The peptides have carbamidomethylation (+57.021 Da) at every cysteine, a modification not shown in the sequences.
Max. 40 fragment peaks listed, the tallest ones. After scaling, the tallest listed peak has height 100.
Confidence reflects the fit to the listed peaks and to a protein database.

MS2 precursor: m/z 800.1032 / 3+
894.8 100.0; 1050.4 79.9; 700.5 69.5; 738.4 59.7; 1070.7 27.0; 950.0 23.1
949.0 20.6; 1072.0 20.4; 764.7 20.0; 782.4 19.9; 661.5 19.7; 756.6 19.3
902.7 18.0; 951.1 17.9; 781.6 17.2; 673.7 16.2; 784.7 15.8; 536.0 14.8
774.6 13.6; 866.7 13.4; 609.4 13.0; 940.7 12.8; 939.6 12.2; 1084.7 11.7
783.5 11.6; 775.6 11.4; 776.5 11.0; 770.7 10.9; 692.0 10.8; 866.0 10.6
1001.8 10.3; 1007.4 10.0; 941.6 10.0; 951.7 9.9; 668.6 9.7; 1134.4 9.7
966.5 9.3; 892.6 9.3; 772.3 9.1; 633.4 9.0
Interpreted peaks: {"661.5": "y(6)", "774.6": "y(7) +L", "902.7": "y(8) +Q", "1070.7": "y(10) +PA", "536.0": "y(10) 2+", "673.7": "y(12) 2+ +FQ", "866.0": "y(15) 2+ +FTH", "894.8": "y(16) 2+ +G", "1001.8": "y(18) 2+ +TL", "1050.4": "y(19) 2+ +P", "700.5": "y(19) 3+", "738.4": "y(20) 3+ +L", "756.6": "y(7)-H2O"}
Leading candidate: ADLPTLGFTHFQPAQLTTVGKR, probability 0.90
Theoretical neutral mass: 2397.2805 Da | Share of listed intensity explained: 56% | Backbone bonds with an ion: 10 of 21 | Protein: Adenylosuccinate lyase (Adsl, P54822) | Order taken from the database: A1-D2, T5-L6, F8-H10, F11-Q12, P13-A14, T17-R22

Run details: Species sampled: Mus musculus. Digestion enzyme: trypsin. Instrument: LTQ Orbitrap Elite, CID. Fragments were measured at unit resolution, so match them within 0.5 m/z.